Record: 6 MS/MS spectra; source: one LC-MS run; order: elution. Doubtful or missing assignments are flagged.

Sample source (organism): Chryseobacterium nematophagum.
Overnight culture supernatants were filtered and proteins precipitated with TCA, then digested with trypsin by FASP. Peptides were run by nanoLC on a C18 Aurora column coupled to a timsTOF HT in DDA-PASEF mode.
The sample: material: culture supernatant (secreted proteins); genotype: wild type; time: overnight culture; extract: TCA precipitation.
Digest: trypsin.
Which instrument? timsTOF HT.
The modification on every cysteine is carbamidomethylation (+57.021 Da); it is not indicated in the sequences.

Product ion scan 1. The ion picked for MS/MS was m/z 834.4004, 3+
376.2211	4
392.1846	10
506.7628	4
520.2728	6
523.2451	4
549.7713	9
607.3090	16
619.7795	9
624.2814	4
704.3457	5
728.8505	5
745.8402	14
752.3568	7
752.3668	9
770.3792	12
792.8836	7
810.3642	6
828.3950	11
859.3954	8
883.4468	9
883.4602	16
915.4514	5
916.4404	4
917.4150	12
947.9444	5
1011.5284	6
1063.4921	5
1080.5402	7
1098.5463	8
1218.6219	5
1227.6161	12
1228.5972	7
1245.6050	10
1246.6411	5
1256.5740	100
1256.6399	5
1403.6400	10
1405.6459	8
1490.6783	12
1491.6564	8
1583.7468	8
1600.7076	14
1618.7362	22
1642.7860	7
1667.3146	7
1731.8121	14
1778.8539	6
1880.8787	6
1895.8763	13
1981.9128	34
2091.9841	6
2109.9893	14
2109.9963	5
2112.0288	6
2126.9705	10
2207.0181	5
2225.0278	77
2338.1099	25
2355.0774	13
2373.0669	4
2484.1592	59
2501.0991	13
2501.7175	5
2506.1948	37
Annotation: y4 at 376.2211, y8 at 859.3954, y9 at 916.4404, y10^2+ at 523.2451, y12 at 1256.5740, y13 at 1403.6400, y14 at 1490.6783, y14^2+ at 745.8402, y15 at 1618.7362, y16 at 1731.8121, y17^2+ at 947.9444, y18 at 1981.9128, y19 at 2109.9963, y20 at 2225.0278, y21 at 2338.1099, b3 at 392.1846, b4 at 520.2728, b5 at 607.3090, b6 at 770.3792, b7 at 883.4602, b8 at 1011.5284, b9 at 1098.5463, b9^2+ at 549.7713, b10 at 1245.6050, b12^2+ at 728.8505, b14 at 1642.7860, b16 at 1880.8787, b18^2+ at 1063.4921, b21 at 2355.0774, y7-H2O at 704.3457, y12-H2O^2+ at 619.7795, y15-H2O at 1600.7076, y19-H2O at 2091.9841, y20-H2O at 2207.0181, b6-H2O at 752.3568, b9-H2O at 1080.5402, b10-H2O at 1227.6161, b10-NH3 at 1228.5972, precursor-H2O^3+ at 828.3950
What it could be:
1. YIDKSYIQSFPNQ(+0.98)GHTMNASAK	possible, 45%
2. YIDKSYIQSFPNQGHTMN(+0.98)ASAK	possible, 40%
Localization is not certain.

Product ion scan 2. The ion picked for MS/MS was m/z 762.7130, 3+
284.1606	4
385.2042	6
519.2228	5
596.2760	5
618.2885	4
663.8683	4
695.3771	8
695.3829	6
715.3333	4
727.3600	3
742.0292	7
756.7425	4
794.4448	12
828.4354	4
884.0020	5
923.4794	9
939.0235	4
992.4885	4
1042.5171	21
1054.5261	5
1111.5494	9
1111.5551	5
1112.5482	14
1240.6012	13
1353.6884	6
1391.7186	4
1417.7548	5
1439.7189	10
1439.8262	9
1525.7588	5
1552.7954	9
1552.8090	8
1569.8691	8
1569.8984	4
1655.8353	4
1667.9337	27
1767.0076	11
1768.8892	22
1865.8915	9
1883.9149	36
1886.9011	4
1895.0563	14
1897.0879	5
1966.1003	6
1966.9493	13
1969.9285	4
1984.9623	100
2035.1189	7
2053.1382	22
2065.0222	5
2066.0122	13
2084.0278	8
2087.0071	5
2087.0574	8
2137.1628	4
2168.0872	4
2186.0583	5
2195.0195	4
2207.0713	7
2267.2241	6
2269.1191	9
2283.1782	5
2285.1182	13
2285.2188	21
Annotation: y6 at 695.3771, y7 at 794.4448, y8 at 923.4794, y9 at 1054.5261, y10 at 1111.5494, y11 at 1240.6012, y12 at 1353.6884, y16 at 1768.8892, y17 at 1883.9149, y18 at 1984.9623, y19 at 2084.0278, y19^2+ at 1042.5171, y17-H2O at 1865.8915, y18-H2O at 1966.9493, y19-H2O at 2066.0122, b3-H2O at 284.1606, b7-H2O at 715.3333
What it could be:
1. TTVTDNTLSLQ(+0.98)GMEVSMTTKK	probable, 85%
2. TTVTDN(+0.98)TLSLQGMEVSMTTKK	unlikely, 5%
Localization is not certain.
Error: +1.8 ppm
Explained intensity: 46%

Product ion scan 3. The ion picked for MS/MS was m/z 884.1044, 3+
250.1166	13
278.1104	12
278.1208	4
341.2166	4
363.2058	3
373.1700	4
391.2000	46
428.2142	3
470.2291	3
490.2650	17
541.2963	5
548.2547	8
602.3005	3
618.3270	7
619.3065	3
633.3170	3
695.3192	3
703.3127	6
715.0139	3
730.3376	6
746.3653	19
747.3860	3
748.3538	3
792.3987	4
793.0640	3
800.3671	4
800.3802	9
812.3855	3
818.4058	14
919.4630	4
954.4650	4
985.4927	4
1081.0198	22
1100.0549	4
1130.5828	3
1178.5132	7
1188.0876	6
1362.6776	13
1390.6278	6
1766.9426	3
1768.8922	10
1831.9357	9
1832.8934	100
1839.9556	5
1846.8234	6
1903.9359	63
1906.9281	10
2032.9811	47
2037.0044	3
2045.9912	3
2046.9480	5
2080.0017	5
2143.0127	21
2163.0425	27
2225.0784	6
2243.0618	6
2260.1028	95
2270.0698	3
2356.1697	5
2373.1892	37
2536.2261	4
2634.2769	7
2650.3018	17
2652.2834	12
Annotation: y4 at 548.2547, y5 at 695.3192, y10^2+ at 633.3170, y11 at 1362.6776, y12^2+ at 746.3653, y15 at 1832.8934, y16 at 1903.9359, y17 at 2032.9811, y18^2+ at 1081.0198, y19 at 2260.1028, y20 at 2373.1892, y21 at 2536.2261, b2 at 278.1104, b3 at 391.2000, b4 at 490.2650, b5 at 618.3270, b7 at 818.4058, y15-CH4SO at 1768.8922, y18-H2O at 2143.0127, y19-NH3 at 2243.0618, y20-NH3 at 2356.1697, b6-NH3 at 730.3376, a2 at 250.1166, a3 at 363.2058, precursor at 2650.3018, int IVQ at 341.2166, int VQEA at 428.2142
What it could be:
1. NYIVQEAPIMEPELQ(+0.98)AKFPEM(+15.99)R	probable, 95%
Error: +3.6 ppm
Explained intensity: 75%

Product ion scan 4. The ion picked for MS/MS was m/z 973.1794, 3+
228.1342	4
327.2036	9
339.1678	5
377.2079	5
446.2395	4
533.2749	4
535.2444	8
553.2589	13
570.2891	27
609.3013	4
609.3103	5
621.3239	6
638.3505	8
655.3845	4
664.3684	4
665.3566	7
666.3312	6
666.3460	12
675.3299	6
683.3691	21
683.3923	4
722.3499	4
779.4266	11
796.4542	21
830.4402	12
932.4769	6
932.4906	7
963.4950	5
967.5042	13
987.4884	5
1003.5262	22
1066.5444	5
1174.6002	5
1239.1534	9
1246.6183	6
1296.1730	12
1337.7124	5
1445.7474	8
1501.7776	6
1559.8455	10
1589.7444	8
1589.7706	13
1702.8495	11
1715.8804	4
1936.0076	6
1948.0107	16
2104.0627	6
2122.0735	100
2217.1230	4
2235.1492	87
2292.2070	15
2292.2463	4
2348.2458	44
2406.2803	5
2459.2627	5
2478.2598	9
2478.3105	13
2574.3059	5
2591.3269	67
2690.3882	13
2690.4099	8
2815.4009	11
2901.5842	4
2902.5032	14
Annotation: y3 at 377.2079, y11 at 1246.6183, y14 at 1559.8455, y19 at 2122.0735, y20 at 2235.1492, y21 at 2348.2458, y21^2+ at 1174.6002, y22^2+ at 1239.1534, y23 at 2591.3269, y23^2+ at 1296.1730, y24 at 2690.3882, b2 at 228.1342, b3 at 327.2036, b5 at 570.2891, b6 at 683.3691, b7 at 796.4542, y19-H2O at 2104.0627, y20-H2O at 2217.1230, y22-H2O at 2459.2627, y23-NH3 at 2574.3059, b5-NH3 at 553.2589, b6-H2O at 665.3566, b6-NH3 at 666.3460, b7-NH3 at 779.4266, precursor-NH3^3+ at 967.5042
What it could be:
1. LNVNELIN(+0.98)GNYLISLDLDNGQKVTEK	likely, 75%
2. LNVNELINGN(+0.98)YLISLDLDNGQKVTEK	unlikely, 15%
Localization is not certain.

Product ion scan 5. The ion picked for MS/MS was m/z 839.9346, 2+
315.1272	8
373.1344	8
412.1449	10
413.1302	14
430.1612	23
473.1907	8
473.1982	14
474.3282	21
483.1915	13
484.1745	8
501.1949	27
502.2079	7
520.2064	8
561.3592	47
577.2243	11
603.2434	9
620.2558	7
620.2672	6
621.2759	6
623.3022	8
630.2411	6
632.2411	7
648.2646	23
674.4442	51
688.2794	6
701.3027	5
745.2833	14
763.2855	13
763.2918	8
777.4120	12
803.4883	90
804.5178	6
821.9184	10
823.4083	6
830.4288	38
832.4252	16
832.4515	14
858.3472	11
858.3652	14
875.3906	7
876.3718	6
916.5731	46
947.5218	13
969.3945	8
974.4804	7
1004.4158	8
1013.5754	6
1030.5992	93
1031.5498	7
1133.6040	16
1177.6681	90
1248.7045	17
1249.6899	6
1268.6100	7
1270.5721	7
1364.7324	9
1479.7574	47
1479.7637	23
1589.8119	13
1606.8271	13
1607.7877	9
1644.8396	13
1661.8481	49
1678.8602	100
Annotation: y4 at 474.3282, y5 at 561.3592, y6 at 674.4442, y7 at 803.4883, y8 at 916.5731, y9 at 1030.5992, y10 at 1177.6681, y11 at 1248.7045, y14 at 1606.8271, b3 at 315.1272, b4 at 430.1612, b5 at 501.1949, b6 at 648.2646, b8 at 875.3906, b9 at 1004.4158, y9-NH3 at 1013.5754, y14-NH3 at 1589.8119, b4-H2O at 412.1449, b4-NH3 at 413.1302, b5-H2O at 483.1915, b5-NH3 at 484.1745, b6-H2O at 630.2411, b7-NH3 at 745.2833, b8-NH3 at 858.3652, a5 at 473.1982, a6 at 620.2672, precursor-H2O^2+ at 830.4288, a6 M+1 at 621.2759
What it could be:
1. AQDDAFNLELSTLIK with an M+1 precursor	likely, 70%
2. AQDDAFN(+0.98)LELSTLIK	unlikely, 20%
The extra dalton could be deamidation or an isotope peak.

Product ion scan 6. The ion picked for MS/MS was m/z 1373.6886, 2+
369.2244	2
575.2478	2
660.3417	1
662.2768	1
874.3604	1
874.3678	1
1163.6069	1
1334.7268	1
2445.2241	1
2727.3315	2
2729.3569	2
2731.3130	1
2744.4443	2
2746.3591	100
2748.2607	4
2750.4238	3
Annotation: y3 at 369.2244, y6 at 660.3417, y11 at 1163.6069, y24 at 2445.2241, b6 at 575.2478, b7 at 662.2768, b9 at 874.3604, precursor at 2746.3591
What it could be:
1. IGMGTN(+0.98)SPDPSAILDLTSTTLGFSPPR	probable, 85%
Error: +3.5 ppm
Explained intensity: 86%